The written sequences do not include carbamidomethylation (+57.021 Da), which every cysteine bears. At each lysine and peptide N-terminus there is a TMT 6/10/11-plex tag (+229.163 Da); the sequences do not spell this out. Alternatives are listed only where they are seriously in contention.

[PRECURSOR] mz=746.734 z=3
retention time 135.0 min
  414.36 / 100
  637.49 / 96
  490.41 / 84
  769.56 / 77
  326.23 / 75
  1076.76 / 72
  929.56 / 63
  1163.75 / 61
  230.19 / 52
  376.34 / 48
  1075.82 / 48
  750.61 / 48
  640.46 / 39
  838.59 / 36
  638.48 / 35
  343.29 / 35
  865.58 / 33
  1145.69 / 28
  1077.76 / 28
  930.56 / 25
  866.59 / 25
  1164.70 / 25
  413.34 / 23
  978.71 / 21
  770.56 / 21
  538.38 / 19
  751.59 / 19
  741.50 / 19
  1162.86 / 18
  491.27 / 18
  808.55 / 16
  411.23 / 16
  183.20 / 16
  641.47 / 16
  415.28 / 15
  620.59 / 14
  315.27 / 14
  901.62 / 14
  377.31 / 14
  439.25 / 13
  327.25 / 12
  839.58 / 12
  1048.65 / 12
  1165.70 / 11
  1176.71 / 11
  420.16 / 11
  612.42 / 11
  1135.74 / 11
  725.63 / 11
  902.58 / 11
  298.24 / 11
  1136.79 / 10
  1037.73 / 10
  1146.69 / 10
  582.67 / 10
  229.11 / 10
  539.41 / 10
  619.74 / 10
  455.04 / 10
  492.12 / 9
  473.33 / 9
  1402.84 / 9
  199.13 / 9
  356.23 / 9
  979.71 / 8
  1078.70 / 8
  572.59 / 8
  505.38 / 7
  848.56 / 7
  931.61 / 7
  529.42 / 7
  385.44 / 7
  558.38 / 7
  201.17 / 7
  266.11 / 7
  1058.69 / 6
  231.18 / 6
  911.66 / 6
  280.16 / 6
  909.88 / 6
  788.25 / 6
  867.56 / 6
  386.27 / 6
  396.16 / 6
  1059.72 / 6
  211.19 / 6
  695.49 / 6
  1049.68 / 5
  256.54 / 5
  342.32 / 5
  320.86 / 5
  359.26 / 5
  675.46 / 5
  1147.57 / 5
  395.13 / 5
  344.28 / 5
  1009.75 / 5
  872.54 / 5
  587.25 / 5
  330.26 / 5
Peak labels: 376.34 is y1 +K; 490.41 is y2 +N; 637.49 is y3 +F; 750.61 is y4 +L; 865.58 is y5 +D; 978.71 is y6 +L; 1075.82 is y7 +P; 538.38 is y7++; 1162.86 is y8 +S; 343.29 is b1 +L; 414.36 is b2 +A; 640.46 is b4 +PE; 769.56 is b5 +E; 929.56 is b6 +C; 1076.76 is b7 +F; 1163.75 is b8 +S; 582.67 is b8++; 359.26 is y1-NH3; 848.56 is y5-NH3; 529.42 is y7-H2O++; 315.27 is a1; 377.31 is y1 isotope; 415.28 is b2 isotope; 491.27 is y2 isotope; 638.48 is y3 isotope; 641.47 is b4 isotope; 751.59 is y4 isotope; 770.56 is b5 isotope; 930.56 is b6 isotope; 979.71 is y6 isotope; 1077.76 is b7 isotope; 1164.70 is b8 isotope
Proposed peptide: LAPEECFSPLDLFNK - very high, 99%
Modifications: only the fixed ones | Elemental formula: C97[13C]8H162N20[15N]2O29S | Share of listed intensity explained: 59% | Backbone bonds with an ion: 13 of 14 | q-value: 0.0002 | Precursor neutral mass: 2237.180 Da

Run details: Derived from Homo sapiens. Digestion: trypsin. Peptides were fragmented with HCD and the spectra were recorded on Orbitrap Fusion. Expect fragment mass errors of up to 0.5 m/z.